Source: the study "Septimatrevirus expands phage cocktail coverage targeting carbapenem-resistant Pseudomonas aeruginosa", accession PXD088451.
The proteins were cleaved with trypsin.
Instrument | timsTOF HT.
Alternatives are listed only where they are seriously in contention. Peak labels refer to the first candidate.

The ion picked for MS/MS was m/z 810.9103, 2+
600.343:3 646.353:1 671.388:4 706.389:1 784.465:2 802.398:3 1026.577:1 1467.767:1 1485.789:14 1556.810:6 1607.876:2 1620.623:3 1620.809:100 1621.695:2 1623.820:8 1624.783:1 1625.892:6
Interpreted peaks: y6 (646.353) | precursor-NH3++ (802.398) | precursor (1620.809)
Call: KDWEGM[Oxidation]VLLSSSPR 60%; alternatively none of these 40%
Neutral mass: 1619.806 Da